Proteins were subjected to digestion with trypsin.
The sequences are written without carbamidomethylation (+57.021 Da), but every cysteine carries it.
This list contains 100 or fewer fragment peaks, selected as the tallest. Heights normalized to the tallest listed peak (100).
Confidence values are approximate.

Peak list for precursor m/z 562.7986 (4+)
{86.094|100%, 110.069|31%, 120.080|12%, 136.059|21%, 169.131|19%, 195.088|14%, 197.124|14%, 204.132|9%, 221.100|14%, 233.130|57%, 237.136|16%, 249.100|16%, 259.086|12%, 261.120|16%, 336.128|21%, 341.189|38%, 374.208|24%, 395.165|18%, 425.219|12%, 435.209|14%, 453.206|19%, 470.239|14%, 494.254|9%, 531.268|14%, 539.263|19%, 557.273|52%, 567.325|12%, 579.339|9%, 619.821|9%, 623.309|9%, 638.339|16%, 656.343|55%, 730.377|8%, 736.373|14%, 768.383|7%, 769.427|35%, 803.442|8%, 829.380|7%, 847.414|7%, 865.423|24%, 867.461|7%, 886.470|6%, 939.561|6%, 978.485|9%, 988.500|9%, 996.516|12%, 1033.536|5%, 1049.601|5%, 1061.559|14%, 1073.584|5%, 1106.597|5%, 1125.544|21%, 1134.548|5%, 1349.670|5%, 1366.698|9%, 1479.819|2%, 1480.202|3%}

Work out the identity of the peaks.
204.132 → y2
341.189 → y3
470.239 → y4
557.273 → y5
656.343 → y6
769.427 → y7
939.561 → y9
494.254 → y14^3
261.120 → b2
374.208 → b3
768.383 → b6
867.461 → b7
996.516 → b8
1125.544 → b9
619.821 → b10^2
1366.698 → b12
1479.819 → b13
453.206 → y4-NH3
539.263 → y5-H2O
638.339 → y6-H2O
1106.597 → y11-NH3
567.325 → b5-CH4SO
803.442 → b7-CH4SO
425.219 → b7-H2O^2
978.485 → b8-H2O
1349.670 → b12-NH3
233.130 → a2
195.088 → int HG
237.136 → int HV
395.165 → int EQH
86.094 → immonium L/I
110.069 → immonium H

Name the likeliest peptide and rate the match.
M(+15.99)LLEQHVEELAGIIVSEHGK (0.99)

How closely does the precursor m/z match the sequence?
The theoretical m/z is 562.7965, which gives an error of +3.7 ppm.

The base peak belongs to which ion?
The peak at m/z 86.094 is assigned to immonium L/I, which represents the immonium ion of leucine or isoleucine.

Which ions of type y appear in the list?
y2, y3, y4, y5, y6, y7, y9 and y14.

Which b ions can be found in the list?
b2, b3, b6, b7, b8, b9, b10, b12 and b13.